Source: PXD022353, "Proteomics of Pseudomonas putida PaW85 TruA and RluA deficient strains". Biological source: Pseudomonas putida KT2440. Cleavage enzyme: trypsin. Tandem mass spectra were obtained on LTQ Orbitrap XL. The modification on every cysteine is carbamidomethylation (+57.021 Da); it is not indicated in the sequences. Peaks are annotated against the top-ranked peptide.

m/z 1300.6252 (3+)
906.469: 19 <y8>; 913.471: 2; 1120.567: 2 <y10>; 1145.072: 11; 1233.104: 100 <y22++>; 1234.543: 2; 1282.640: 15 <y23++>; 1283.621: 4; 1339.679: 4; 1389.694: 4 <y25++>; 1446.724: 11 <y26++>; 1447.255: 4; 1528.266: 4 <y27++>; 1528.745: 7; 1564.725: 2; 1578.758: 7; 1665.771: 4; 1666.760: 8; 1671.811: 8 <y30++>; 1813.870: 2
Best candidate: SIGDGQGETYNTLVPAIENDRIYASDVN(deam)GEVFALDR
ID confidence: good, 90%
Calculated monoisotopic mass: 3898.8497 Da
Mass error: +1.0 ppm
Explained intensity: 74%
Bonds covered: 8 of 35
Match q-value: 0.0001
Organism: Pseudomonas putida
Order taken from the database: S1-Q6, G7-T9, T12-L13, P15-D26, V27-N28, G29-R36